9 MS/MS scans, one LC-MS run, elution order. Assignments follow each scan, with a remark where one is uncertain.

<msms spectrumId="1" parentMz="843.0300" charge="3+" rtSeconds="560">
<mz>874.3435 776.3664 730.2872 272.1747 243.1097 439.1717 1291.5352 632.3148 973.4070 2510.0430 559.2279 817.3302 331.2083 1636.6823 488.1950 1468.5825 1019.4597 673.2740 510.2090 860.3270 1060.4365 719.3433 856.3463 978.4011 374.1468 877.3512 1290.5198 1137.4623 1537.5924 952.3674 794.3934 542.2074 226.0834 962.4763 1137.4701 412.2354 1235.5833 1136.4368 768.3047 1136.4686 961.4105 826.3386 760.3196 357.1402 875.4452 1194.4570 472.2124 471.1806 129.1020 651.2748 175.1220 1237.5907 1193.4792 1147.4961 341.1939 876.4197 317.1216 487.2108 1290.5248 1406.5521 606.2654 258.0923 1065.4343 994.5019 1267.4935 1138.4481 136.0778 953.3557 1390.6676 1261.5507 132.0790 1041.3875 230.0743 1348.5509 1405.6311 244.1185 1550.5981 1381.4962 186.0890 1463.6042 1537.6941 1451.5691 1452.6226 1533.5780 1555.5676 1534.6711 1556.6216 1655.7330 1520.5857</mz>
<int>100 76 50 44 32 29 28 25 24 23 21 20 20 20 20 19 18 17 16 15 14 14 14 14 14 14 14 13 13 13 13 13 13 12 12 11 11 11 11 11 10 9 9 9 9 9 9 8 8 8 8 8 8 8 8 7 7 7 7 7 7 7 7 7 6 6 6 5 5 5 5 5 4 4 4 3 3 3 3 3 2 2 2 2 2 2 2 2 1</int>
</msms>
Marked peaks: none made
Possible sequences: unidentified
Neutral mass: 2526.068 Da

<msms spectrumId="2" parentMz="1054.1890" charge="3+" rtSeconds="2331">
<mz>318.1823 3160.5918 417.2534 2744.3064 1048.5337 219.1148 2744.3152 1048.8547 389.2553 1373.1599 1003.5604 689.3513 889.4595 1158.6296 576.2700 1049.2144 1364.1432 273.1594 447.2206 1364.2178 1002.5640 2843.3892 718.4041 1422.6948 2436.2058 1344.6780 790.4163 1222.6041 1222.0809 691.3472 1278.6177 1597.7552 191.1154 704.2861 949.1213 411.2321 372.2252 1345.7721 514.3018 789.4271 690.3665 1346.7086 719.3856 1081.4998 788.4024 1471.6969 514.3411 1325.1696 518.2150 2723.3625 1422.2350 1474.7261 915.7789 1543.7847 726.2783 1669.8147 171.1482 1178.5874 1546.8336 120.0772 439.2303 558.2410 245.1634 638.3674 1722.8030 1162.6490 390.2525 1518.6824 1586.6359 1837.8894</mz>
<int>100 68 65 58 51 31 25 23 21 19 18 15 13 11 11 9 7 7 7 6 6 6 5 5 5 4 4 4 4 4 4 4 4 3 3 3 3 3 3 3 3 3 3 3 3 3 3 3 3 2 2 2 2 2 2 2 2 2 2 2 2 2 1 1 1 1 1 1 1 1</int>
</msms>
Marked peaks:
| m/z | ion |
|---|---|
| 191.1154 | a2 |
| 219.1148 | b2 |
| 318.1823 | b3 |
| 389.2553 | a4 |
| 417.2534 | b4 |
| 447.2206 | y4 |
| 514.3018 | b5 |
| 558.2410 | y5-H2O |
| 576.2700 | y5 |
| 689.3513 | y6 |
| 718.4041 | b7 |
| 788.4024 | y7 |
| 889.4595 | y8 |
| 1002.5640 | y9 |
| 1158.6296 | y11 |
| 1222.0809 | y24++ |
| 1344.6780 | y13 |
| 1364.1432 | y27-NH3++ |
| 1471.6969 | y29++ |
| 1518.6824 | b15 |
| 1543.7847 | y15 |
| 2744.3064 | y27 |
| 2843.3892 | y28 |
Possible sequences:
1) AFVVPGFTDADGVGYVAQGEGVLTVIENGEK and a sodium ion in place of a proton (+21.982 Da), position not fixed by the fragments (highly likely)
Neutral mass: 3159.545 Da

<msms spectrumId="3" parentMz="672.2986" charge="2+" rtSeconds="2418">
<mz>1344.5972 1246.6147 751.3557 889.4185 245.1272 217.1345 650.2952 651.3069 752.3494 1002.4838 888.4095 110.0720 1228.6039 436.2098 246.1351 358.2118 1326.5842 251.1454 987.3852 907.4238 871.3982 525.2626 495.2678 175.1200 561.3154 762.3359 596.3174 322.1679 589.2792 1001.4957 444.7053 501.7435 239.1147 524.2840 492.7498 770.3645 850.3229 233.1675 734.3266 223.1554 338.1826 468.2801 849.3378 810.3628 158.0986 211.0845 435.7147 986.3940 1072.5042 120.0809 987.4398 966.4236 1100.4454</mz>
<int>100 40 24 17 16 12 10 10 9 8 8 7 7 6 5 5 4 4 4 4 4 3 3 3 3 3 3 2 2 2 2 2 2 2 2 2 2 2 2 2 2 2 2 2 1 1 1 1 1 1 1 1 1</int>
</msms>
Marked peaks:
| m/z | ion |
|---|---|
| 110.0720 | H immonium |
| 120.0809 | F immonium |
| 175.1200 | y1 |
| 217.1345 | a2 |
| 245.1272 | b2 |
| 338.1826 | y2 |
| 358.2118 | b3 |
| 444.7053 | y7-H3PO4++ |
| 495.2678 | b4 |
| 596.3174 | b5 |
| 650.2952 | y5-H3PO4 |
| 751.3557 | y6-H3PO4 |
| 849.3378 | y6 |
| 888.4095 | y7-H3PO4 |
| 986.3940 | y7 |
| 1001.4957 | y8-H3PO4 |
Possible sequences:
1) PFLHTGS[Phospho]WYR (about even)
2) PFIHTGS[Phospho]WYR (about even)
The I/L forms fit the peaks equally well.
Neutral mass: 1342.583 Da

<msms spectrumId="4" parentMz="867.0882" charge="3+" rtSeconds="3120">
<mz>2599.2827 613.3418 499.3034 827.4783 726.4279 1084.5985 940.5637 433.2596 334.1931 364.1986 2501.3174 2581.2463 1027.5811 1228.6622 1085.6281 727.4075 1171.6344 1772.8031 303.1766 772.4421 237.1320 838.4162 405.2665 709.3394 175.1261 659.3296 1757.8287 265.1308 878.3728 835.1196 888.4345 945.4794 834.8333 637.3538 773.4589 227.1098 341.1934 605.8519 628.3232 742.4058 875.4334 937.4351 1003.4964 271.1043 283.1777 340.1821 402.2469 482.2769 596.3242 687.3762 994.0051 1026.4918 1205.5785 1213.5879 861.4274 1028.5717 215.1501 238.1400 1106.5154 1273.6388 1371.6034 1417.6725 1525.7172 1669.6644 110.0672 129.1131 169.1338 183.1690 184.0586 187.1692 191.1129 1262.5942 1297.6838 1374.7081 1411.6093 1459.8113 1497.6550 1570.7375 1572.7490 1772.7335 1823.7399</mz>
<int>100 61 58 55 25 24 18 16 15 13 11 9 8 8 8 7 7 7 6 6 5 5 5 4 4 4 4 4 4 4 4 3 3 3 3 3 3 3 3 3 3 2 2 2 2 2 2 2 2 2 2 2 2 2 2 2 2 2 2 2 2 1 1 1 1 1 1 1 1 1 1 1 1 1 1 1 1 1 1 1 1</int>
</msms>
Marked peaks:
| m/z | ion |
|---|---|
| 129.1131 | R immonium |
| 169.1338 | a2 |
| 303.1766 | y2 |
| 334.1931 | b3 |
| 402.2469 | y3 |
| 405.2665 | a4 |
| 433.2596 | b4 |
| 482.2769 | y4-NH3 |
| 499.3034 | y4 |
| 596.3242 | y5-NH3 |
| 613.3418 | y5 |
| 709.3394 | b16-H3PO4++ |
| 726.4279 | y6 |
| 772.4421 | b7 |
| 827.4783 | y7 |
| 861.4274 | precursor-NH3+++ |
| 888.4345 | b20-H3PO4++ |
| 937.4351 | b20++ |
| 940.5637 | y8 |
| 1026.4918 | y21-H2O++ |
| 1027.5811 | y9 |
| 1084.5985 | y10 |
| 1171.6344 | y11 |
| 1228.6622 | y12 |
| 1273.6388 | b14-H3PO4 |
| 1297.6838 | y13-H2O |
| 1371.6034 | b14 |
| 1417.6725 | b16-H3PO4 |
| 1497.6550 | b16-H2O |
| 1772.8031 | b19 |
| 2599.2827 | precursor |
Possible sequences:
1) PVHVPELSSGGS[Phospho]GSGSGSLTLNPVQR (less likely)
2) PVHVPELS[Phospho]SGGSGSGSGSLTLNPVQR (less likely)
3) PVHVPELSS[Phospho]GGSGSGSGSLTLNPVQR (less likely)
4) PVHVPELSSGGSGS[Phospho]GSGSLTLNPVQR (less likely)
The fragments leave the site open.
Neutral mass: 2598.243 Da

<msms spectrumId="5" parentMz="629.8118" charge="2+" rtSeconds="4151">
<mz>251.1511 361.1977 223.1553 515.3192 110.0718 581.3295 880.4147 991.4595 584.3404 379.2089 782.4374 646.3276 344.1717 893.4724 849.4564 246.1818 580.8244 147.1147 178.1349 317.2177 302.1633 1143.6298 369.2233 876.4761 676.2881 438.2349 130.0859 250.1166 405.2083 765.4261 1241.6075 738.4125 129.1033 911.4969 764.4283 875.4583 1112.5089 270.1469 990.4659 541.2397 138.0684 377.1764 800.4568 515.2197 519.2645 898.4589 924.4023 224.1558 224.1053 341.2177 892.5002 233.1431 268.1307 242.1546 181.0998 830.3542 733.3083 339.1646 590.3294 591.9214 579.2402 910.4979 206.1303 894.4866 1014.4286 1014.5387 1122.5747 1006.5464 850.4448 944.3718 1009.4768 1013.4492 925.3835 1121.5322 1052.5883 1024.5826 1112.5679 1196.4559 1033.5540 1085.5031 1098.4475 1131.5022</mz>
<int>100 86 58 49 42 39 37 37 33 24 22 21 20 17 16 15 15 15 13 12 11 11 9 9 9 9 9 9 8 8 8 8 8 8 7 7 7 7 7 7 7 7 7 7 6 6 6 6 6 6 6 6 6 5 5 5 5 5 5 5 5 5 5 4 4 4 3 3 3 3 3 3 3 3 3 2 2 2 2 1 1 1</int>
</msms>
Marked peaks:
| m/z | ion |
|---|---|
| 110.0718 | H immonium |
| 129.1033 | y1-H2O |
| 130.0859 | y1-NH3 |
| 147.1147 | y1 |
| 223.1553 | a2 |
| 233.1431 | b2-H2O |
| 246.1818 | y2 |
| 251.1511 | b2 |
| 270.1469 | internal PTA |
| 317.2177 | y3 |
| 361.1977 | b3-H2O |
| 379.2089 | b3 |
| 515.3192 | y5 |
| 580.8244 | precursor-H3PO4++ |
| 584.3404 | y6-H3PO4 |
| 646.3276 | b6-H3PO4 |
| 782.4374 | y8-H3PO4 |
| 880.4147 | y8 |
| 910.4979 | y9-H3PO4 |
| 924.4023 | b8-H2O |
| 925.3835 | b8-NH3 |
| 990.4659 | y9-H2O |
| 991.4595 | y9-NH3 |
| 1013.4492 | b9 |
| 1014.5387 | b10-H3PO4 |
| 1112.5089 | b10 |
Possible sequences:
1) HLQPTS[Phospho]PTAVK (almost certain)
Elemental formula: C52H88N15O19P | Calculated monoisotopic mass: 1257.6119 Da | Precursor mass error: -2.2 ppm | Bond coverage: 6 of 10 | Neutral mass: 1257.609 Da | Residues whose order the peaks leave open: H1-L2, P4-S6, P7-T8

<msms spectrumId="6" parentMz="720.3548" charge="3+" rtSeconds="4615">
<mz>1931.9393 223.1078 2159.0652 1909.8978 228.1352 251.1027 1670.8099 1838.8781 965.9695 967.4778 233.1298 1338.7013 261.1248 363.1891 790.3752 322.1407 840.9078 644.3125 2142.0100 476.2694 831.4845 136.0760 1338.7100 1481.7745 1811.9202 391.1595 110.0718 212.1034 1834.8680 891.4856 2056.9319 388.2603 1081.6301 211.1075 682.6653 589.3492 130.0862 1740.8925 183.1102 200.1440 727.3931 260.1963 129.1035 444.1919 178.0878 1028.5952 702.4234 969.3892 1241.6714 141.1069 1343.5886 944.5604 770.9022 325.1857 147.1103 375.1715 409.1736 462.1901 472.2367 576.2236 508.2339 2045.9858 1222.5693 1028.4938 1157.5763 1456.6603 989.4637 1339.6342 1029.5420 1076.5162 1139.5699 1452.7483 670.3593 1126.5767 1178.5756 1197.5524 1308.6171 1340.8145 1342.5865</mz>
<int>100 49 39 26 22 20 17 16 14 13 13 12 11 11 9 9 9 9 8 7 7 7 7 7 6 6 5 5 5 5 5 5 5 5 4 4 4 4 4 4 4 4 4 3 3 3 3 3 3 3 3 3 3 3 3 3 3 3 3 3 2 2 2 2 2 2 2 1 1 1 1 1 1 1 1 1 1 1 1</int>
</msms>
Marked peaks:
| m/z | ion |
|---|---|
| 110.0718 | H immonium |
| 129.1035 | y1-H2O |
| 130.0862 | y1-NH3 |
| 136.0760 | Y immonium |
| 147.1103 | y1 |
| 211.1075 | b2-NH3 |
| 228.1352 | b2 |
| 325.1857 | b3 |
| 363.1891 | y3 |
| 476.2694 | y4 |
| 508.2339 | internal PC[Carbamidomethyl]HI |
| 589.3492 | y5 |
| 644.3125 | y16+++ |
| 831.4845 | y7 |
| 944.5604 | y8 |
| 965.9695 | y16++ |
| 1081.6301 | y9 |
| 1241.6714 | y10 |
| 1338.7100 | y11 |
| 1452.7483 | y12 |
| 1456.6603 | b12 |
| 1670.8099 | y14 |
Possible sequences:
1) INPYMSNPC[Carbamidomethyl]HIELILSEK with an M+1 precursor (about even)
2) INPYMSN[Deamidated]PC[Carbamidomethyl]HIELILSEK (less likely)
Deamidation and a 13C precursor both add about 1 Da.
Neutral mass: 2158.043 Da (M+1 peak)

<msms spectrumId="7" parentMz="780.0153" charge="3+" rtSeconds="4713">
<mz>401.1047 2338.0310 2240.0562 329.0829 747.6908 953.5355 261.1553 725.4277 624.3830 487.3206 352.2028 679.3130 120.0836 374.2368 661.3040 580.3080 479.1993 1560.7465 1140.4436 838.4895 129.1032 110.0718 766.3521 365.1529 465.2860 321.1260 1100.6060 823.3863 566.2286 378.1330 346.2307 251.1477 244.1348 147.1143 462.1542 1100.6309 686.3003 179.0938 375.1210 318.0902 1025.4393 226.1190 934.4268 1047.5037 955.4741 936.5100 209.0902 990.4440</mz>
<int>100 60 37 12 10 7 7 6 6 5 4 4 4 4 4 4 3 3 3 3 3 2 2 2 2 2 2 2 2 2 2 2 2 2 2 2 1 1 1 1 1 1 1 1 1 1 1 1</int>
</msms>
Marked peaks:
| m/z | ion |
|---|---|
| 110.0718 | H immonium |
| 120.0836 | F immonium |
| 129.1032 | y1-H2O |
| 147.1143 | y1 |
| 261.1553 | y2 |
| 365.1529 | b4-H3PO4 |
| 374.2368 | y3 |
| 479.1993 | b5-H3PO4 |
| 487.3206 | y4 |
| 566.2286 | b6-H3PO4 |
| 624.3830 | y5 |
| 679.3130 | b7-H3PO4 |
| 725.4277 | y6 |
| 766.3521 | b8-H3PO4 |
| 936.5100 | y8-NH3 |
| 953.5355 | y8 |
| 990.4440 | b19-H3PO4++ |
| 1025.4393 | b11-H3PO4 |
| 1100.6060 | y9 |
| 1140.4436 | b12-H3PO4 |
| 2338.0310 | precursor |
Possible sequences:
1) S[Phospho]ASHNSLSGSDDFDLTHLLNK (about even)
2) SAS[Phospho]HNSLSGSDDFDLTHLLNK (less likely)
3) SASHNS[Phospho]LSGSDDFDLTHLLNK (less likely)
The fragments leave the site open.
Neutral mass: 2337.024 Da

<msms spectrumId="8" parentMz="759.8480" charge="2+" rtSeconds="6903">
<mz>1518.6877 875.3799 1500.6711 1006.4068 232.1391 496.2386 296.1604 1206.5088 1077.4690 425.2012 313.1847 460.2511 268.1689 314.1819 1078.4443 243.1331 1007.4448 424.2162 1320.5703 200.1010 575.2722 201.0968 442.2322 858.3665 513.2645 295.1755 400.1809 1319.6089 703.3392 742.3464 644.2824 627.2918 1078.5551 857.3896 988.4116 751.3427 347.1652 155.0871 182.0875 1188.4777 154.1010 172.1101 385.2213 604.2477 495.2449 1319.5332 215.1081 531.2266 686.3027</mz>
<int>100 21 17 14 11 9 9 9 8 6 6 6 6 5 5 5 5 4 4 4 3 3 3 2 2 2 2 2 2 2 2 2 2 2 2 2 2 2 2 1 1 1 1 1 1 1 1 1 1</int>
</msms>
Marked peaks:
| m/z | ion |
|---|---|
| 172.1101 | a2 |
| 200.1010 | b2 |
| 232.1391 | y2 |
| 243.1331 | internal IE |
| 295.1755 | b3-H2O |
| 296.1604 | b3-NH3 |
| 313.1847 | b3 |
| 347.1652 | y3 |
| 424.2162 | b4-H2O |
| 425.2012 | b4-NH3 |
| 442.2322 | b4 |
| 460.2511 | y4 |
| 496.2386 | b5-NH3 |
| 513.2645 | b5 |
| 575.2722 | y5 |
| 627.2918 | b6-NH3 |
| 686.3027 | y6-NH3 |
| 703.3392 | y6 |
| 742.3464 | y7-H2O |
| 751.3427 | precursor-NH3++ |
| 857.3896 | y8-H2O |
| 858.3665 | y8-NH3 |
| 875.3799 | y8 |
| 988.4116 | y9-H2O |
| 1006.4068 | y9 |
| 1077.4690 | y10 |
| 1188.4777 | y11-H2O |
| 1206.5088 | y11 |
| 1319.6089 | y12 |
| 1518.6877 | precursor |
Possible sequences:
1) QAIEAMN[Deamidated]GQDLDGR (highly likely)
Elemental formula: C60H99N19O25S | Calculated monoisotopic mass: 1517.6780 Da | Precursor mass error: +2.3 ppm | Bond coverage: 10 of 13 | Neutral mass: 1517.681 Da | Residues whose order the peaks leave open: Q1-A2, N7-G8, G13-R14

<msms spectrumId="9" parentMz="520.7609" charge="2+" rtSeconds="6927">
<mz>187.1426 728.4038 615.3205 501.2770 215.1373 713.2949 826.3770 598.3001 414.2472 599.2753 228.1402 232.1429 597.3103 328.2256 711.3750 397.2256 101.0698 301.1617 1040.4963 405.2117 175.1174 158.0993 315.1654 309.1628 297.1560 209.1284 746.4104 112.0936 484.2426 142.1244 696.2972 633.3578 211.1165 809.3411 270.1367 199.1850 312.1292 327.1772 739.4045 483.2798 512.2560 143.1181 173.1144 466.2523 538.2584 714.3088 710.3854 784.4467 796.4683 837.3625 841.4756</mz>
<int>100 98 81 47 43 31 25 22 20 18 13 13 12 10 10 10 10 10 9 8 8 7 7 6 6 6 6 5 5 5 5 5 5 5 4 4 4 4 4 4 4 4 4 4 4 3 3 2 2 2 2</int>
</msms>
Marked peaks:
| m/z | ion |
|---|---|
| 175.1174 | y1 |
| 187.1426 | a2 |
| 215.1373 | b2 |
| 232.1429 | y2 |
| 297.1560 | internal INS-H2O |
| 301.1617 | y3-H3PO4 |
| 315.1654 | internal INS |
| 328.2256 | b3 |
| 414.2472 | y4-H3PO4 |
| 501.2770 | y5-H3PO4 |
| 512.2560 | precursor-NH3++ |
| 615.3205 | y6-H3PO4 |
| 713.2949 | y6 |
| 728.4038 | y7-H3PO4 |
| 809.3411 | y7-NH3 |
| 826.3770 | y7 |
| 841.4756 | y8-H3PO4 |
Possible sequences:
1) TLINSIS[Phospho]GR (almost certain)
Elemental formula: C40H74N13O17P | Calculated monoisotopic mass: 1039.5063 Da | Precursor mass error: +0.9 ppm | Bond coverage: 4 of 8 | Neutral mass: 1039.507 Da | Residues whose order the peaks leave open: T1-L2, N4-S7

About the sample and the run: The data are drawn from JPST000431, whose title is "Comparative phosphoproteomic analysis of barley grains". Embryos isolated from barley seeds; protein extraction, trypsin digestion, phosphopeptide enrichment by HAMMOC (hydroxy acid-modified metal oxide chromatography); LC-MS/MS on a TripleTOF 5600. The sample: organism: Hordeum vulgare; material: seed embryo; extract: phosphopeptide enrichment (HAMMOC). Digestion: trypsin. Recorded on TripleTOF 5600.